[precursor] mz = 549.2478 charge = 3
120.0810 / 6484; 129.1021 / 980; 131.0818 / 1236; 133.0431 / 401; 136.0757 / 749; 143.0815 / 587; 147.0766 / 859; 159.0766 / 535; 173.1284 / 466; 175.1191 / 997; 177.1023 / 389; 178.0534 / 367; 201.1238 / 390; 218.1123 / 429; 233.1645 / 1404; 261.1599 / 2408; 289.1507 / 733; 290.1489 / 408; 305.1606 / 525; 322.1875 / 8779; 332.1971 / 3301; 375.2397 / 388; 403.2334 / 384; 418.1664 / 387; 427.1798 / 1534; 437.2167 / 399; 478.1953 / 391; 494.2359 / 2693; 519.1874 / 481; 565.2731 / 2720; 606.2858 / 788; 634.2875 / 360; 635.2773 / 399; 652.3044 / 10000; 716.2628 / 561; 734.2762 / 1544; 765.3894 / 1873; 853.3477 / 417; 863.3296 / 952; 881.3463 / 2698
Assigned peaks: {"Imm-F": 120.0810, "int(GT-28)": 131.0818, "a1": 133.0431, "int(GT)": 159.0766, "int(IS-28)": 173.1284, "y1": 175.1191, "int(IS)": 201.1238, "int(FI-28)": 233.1645, "int(FI)": 261.1599, "y2-17": 305.1606, "y2": 322.1875, "y3": 437.2167, "y4": 494.2359, "b4": 519.1874, "y5": 565.2731, "y6-17": 635.2773, "y6": 652.3044, "b7-18": 716.2628, "b7": 734.2762, "y7": 765.3894, "a8": 853.3477, "b8-18": 863.3296, "b8": 881.3463}
Putative IDs: {"C(cam)DKDGTGFISAGDFR": 0.99}
Modified residues: carbamidomethylation on C1 | Precursor error: +0.8 ppm | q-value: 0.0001

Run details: Protein cleavage by trypsin. Data were collected with HCD fragmentation on Q Exactive.